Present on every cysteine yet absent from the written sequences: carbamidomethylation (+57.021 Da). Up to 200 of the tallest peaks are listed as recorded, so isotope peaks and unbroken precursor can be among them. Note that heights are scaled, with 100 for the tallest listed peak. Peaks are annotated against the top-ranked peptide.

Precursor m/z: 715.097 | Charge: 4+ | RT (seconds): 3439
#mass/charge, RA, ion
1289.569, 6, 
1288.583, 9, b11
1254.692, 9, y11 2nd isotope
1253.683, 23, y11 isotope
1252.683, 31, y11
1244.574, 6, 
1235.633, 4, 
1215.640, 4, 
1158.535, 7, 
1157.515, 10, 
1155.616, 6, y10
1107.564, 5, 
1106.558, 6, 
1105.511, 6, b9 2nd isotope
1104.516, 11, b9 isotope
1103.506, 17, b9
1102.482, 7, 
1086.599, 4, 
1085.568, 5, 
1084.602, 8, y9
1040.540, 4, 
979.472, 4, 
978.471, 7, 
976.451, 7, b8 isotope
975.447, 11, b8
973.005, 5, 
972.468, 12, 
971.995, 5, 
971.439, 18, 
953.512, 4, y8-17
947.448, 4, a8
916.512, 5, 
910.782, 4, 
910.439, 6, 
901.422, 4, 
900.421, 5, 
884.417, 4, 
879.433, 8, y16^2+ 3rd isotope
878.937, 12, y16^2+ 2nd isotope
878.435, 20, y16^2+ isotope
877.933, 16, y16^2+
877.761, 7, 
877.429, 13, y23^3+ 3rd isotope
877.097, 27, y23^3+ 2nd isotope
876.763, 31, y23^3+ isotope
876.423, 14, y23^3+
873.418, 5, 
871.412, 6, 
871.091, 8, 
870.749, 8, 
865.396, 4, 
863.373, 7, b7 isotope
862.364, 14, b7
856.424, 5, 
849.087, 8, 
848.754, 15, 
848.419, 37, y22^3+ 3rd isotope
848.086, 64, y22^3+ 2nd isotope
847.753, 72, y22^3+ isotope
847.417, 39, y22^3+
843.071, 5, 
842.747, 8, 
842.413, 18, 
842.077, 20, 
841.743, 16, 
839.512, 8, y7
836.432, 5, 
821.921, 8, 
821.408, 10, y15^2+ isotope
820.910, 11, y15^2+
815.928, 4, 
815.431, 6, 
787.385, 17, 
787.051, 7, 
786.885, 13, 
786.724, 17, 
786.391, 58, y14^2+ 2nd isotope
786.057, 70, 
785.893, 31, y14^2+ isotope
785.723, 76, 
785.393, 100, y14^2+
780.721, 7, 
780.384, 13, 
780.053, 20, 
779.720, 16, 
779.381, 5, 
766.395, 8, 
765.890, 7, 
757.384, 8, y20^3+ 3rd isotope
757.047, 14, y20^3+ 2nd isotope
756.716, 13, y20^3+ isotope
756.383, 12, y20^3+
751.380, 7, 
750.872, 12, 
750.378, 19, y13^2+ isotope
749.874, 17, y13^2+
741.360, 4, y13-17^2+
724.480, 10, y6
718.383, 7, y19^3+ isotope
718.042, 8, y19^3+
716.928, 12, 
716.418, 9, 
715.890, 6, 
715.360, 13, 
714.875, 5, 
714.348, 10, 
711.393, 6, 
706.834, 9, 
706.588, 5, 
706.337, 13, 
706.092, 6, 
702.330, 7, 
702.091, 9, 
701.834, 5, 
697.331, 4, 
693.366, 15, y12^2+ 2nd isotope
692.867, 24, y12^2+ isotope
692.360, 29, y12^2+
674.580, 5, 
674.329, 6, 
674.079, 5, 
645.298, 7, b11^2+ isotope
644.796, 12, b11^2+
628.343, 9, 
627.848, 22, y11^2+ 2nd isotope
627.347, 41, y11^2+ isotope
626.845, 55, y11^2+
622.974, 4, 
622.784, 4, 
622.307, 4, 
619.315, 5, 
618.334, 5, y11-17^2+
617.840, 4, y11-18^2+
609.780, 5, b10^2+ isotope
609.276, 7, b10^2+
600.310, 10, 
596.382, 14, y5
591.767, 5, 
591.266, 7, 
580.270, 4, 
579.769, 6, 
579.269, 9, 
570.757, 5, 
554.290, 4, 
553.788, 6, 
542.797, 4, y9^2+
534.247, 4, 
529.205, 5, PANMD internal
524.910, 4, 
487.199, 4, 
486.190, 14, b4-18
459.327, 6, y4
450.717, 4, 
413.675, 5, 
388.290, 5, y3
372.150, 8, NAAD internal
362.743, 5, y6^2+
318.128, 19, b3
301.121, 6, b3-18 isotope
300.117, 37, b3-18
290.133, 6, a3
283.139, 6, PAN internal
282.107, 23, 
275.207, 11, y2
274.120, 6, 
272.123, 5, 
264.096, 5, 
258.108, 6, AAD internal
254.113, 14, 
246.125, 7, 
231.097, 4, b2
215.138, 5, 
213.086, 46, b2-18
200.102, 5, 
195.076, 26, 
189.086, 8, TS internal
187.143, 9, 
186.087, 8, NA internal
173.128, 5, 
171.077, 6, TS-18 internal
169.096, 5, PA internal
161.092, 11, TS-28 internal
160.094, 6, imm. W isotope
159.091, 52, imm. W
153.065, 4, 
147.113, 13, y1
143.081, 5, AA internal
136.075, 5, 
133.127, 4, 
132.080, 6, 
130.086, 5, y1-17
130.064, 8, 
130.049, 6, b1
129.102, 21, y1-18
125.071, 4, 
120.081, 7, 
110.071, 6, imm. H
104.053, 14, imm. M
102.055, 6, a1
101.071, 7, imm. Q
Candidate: [+42.0106]-STSWSDRLQNAADMPANMDKHALKK (prob. 0.99)
Calculated monoisotopic mass: 2856.3647 Da
Matched intensity: 60%
Cleavages seen: 22 of 24
Protein: Cytosolic purine 5'-nucleotidase (NT5C2, P49902)
Location: 2-26
Measured neutral mass: 2856.359 Da
Stretches of unproven order: W4-S5, N17-M18

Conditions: Sample species: Homo sapiens. The sample: extract: whole proteome; method: triplex SILAC (light/medium/heavy), basic reversed-phase fractionation, Q Exactive; silac mix: light lenalidomide 1 uM, medium lenalidomide 10 uM, heavy DMSO; fraction: 11. Peptides were produced with trypsin as the protease. Fragmentation by HCD.